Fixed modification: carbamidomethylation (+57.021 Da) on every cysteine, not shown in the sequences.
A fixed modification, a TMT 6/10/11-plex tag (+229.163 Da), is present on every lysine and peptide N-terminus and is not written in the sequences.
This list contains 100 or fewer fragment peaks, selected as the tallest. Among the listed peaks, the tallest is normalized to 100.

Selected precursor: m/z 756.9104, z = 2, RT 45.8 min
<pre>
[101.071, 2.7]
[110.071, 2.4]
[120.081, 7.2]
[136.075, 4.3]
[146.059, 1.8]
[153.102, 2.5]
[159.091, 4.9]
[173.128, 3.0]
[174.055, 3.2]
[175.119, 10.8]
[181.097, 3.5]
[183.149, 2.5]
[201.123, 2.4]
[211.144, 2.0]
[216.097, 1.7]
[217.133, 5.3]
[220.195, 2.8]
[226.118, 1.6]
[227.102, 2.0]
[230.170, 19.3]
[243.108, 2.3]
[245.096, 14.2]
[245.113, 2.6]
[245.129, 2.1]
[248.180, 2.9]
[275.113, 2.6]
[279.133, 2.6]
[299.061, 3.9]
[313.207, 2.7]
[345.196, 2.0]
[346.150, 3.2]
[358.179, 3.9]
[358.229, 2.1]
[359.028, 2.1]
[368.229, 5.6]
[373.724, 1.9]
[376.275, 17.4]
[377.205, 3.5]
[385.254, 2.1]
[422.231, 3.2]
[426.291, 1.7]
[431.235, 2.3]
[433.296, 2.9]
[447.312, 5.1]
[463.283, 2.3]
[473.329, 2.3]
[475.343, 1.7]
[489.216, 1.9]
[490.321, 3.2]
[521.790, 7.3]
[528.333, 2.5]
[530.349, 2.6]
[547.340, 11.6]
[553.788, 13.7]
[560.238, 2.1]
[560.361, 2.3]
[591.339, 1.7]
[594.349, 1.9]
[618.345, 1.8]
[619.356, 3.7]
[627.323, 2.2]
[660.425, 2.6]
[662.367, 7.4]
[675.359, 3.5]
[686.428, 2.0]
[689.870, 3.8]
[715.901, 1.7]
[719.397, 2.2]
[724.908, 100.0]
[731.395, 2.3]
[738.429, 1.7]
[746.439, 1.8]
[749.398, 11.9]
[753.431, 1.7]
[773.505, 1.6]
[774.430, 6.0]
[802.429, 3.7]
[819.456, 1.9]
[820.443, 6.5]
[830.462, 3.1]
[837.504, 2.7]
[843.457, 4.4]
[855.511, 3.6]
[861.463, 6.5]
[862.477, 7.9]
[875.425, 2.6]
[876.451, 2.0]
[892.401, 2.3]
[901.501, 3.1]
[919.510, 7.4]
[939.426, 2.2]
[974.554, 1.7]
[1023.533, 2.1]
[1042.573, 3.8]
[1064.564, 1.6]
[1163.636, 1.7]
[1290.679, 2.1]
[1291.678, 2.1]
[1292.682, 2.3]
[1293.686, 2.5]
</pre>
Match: M[Oxidation]LFQESFPLR (highly likely, 90%)
Modifications: oxidation on M1
Chemical formula: C67[13C]4H110N15[15N]O18S
Theoretical neutral mass: 1511.8009 Da
Error: +3.5 ppm
Bond coverage: 6 of 9
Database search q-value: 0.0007
Protein: TetR/AcrR family transcriptional regulator (DQK91_04330, A0A6P1ZLA8)
Residues the ladder does not order: Q4-E5, S6-F7, P8-L9
Marked peaks: 175.119 [y1 +R] | 385.254 [y3 +PL] | 619.356 [y5 +SF] | 876.451 [y7 +QE] | 1023.533 [y8 +F] | 377.205 [b1 +M[Oxidation]] | 368.229 [y3-NH3] | 426.291 [b2-CH4SO] | 830.462 [b5-CH4SO] | 1064.564 [b7-CH4SO] | 724.908 [p-CH4SO++] | 101.071 [immonium Q] | 120.081 [immonium F] | 230.170 [whole tag]

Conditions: Species sampled: Oceanidesulfovibrio marinus. Experimental condition: run type: fraction series; strain: CS1; material: cells. Proteins were subjected to digestion with trypsin. Acquisition details: instrument Q Exactive Plus, fragmentation HCD.